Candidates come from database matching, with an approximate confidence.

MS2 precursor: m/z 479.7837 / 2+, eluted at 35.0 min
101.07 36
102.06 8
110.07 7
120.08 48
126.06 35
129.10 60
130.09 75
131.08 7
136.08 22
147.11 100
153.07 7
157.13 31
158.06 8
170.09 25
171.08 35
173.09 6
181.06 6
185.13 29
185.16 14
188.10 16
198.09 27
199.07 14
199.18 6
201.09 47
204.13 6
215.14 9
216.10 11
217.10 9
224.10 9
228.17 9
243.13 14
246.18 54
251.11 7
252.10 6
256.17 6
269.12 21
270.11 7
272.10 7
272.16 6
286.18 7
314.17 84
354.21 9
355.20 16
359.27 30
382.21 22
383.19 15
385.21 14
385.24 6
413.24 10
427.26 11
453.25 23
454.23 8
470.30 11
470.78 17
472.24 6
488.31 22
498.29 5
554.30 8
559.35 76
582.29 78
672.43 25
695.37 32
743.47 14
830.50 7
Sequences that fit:
1) QSALAELVK: 99%
Modified residues: none
Molecular formula: C42H75N11O14
Theoretical neutral mass: 957.5495 Da
Mass error: +3.5 ppm
Intensity explained: 77%
Bond coverage: 8 of 8
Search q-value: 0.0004
Protein: Albumin (ALB, P35747)
Protein's organism: Equus caballus
Neutral mass: 957.553 Da
Residues the ladder does not order: none
Peak labels:
101.07 a1
102.06 immonium E
129.10 y1-H2O
130.09 y1-NH3
147.11 y1
157.13 internal-AL-CO
173.09 internal-AE-CO
185.13 internal-AL
188.10 a2
198.09 b2-H2O
199.07 b2-NH3
201.09 internal-AE
215.14 internal-EL-CO
216.10 b2
228.17 y2-H2O
243.13 internal-EL
246.18 y2
256.17 internal-ALA
269.12 b3-H2O
270.11 b3-NH3
272.16 internal-SAL
314.17 internal-LAE
359.27 y3
382.21 b4-H2O
383.19 b4-NH3
385.21 internal-ALAE
413.24 internal-AELV
427.26 internal-LAEL
453.25 b5-H2O
454.23 b5-NH3
470.30 y4-H2O
470.78 precursor-H2O++
488.31 y4
559.35 y5
582.29 b6-H2O
672.43 y6
695.37 b7-H2O
743.47 y7
830.50 y8

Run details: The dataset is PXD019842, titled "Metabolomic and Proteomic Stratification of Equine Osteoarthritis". The sample derives from Equus caballus. Experimental condition: material: synovial fluid; extract: native (no depletion). The proteins had been digested by trypsin. Instrument of acquisition: Q Exactive.